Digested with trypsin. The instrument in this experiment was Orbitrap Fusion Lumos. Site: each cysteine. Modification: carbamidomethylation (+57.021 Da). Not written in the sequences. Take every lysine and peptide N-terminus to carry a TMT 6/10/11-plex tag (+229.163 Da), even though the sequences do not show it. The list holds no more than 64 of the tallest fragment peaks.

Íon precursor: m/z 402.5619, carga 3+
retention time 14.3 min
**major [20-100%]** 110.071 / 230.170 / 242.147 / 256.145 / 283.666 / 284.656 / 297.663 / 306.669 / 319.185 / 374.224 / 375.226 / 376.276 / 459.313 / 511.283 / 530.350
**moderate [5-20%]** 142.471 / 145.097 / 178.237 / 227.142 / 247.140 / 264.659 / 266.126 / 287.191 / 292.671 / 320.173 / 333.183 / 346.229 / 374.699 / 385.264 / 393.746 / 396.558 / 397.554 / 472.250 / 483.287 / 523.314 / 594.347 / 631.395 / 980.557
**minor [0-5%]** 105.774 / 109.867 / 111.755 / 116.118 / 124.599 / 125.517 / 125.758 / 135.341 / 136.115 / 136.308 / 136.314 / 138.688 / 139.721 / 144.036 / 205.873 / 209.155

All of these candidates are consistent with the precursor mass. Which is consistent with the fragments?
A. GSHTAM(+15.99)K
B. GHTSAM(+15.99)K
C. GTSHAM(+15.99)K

Option A. Matched b and y ion counts: 8 for A, 5 for B and 5 for C.

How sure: near certain, 99%
Matched peaks:
376.276 → y1
523.314 → y2
594.347 → y3
287.191 → b1
374.224 → b2
511.283 → b3
256.145 → b3^2
306.669 → b4^2
459.313 → y2-64
530.350 → y3-64
631.395 → y4-64
247.140 → b3-18^2
297.663 → b4-18^2
333.183 → b5-18^2
346.229 → a2
483.287 → a3
396.558 → prec-18^3
110.071 → H immonium
230.170 → tag ion